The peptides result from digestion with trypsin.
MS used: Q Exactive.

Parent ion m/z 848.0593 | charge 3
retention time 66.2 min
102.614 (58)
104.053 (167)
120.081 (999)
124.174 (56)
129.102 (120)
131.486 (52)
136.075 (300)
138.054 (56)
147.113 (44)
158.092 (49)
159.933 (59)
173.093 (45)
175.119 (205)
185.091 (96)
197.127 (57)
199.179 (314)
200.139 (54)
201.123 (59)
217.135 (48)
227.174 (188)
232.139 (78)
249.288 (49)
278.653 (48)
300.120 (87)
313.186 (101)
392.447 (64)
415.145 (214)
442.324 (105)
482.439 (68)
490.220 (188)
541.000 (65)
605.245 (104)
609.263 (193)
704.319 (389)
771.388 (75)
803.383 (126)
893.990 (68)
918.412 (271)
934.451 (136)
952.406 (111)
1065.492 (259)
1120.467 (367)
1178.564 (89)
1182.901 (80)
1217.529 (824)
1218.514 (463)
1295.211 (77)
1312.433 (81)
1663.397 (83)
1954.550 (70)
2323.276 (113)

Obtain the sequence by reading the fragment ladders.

With a charge of 3+, the precursor at m/z 848.0593 amounts to 2541.156 Da as a neutral molecule.

Start at 19.018 (water plus a proton) and follow the y series from the C-terminus:
y1 175.119: +156.101 = R
y2 232.139: +57.020 = G
y4 490.220: +258.081 = a gap consistent with E + E
y5 605.245: +115.025 = D
y6 704.319: +99.074 = V
y7 803.383: +99.064 = V
y8 918.412: +115.029 = D
y10 1120.467: +202.055 = a gap (could be D + S, in either order)
y11 1217.529: +97.062 = P
Between the last y ion and the whole peptide (MH+): 1324.63 = a gap that this step does not resolve

b series, read from the N-terminus, starting from a proton (1.007):
b2 227.174: +226.167 = a gap consistent with L/I + L/I
b(n) 771.388: +544.214 = a gap that this step does not resolve
b(n) 934.451: +163.063 = Y
b(n) 1065.492: +131.041 = M
b(n) 1178.564: +113.072 = L/I

Across the two ladders, b 1178.564 to the complement of y 1217.529: 147.08 = F

Partial sequence: (226.167 Da)(544.214 Da)YMLFP(202.055 Da)DVVD(258.081 Da)GR. L = Leu or Ile.

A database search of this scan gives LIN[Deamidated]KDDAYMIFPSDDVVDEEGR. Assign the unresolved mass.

226.167 = LI (calculated 226.168)
544.214 = N[Deamidated]KDDA (calculated 544.213)
202.055 = SD (calculated 202.059)
258.081 = EE (calculated 258.085)
Calculated mass 2541.158 Da; observed 2541.156 Da.

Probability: 90%
Fragment assignments: 175.119 y(1), 232.139 y(2), 490.220 y(4), 605.245 y(5), 704.319 y(6), 803.383 y(7), 918.412 y(8), 1120.467 y(10), 1217.529 y(11), 609.263 y(11)²⁺, 227.174 b(2), 771.388 b(7), 934.451 b(8), 1065.492 b(9), 1178.564 b(10), 158.092 y(1)-NH3, 199.179 a(2), 185.091 internal PS, 300.120 internal PSD, 415.145 internal PSDD, 104.053 immonium M, 120.081 immonium F, 136.075 immonium Y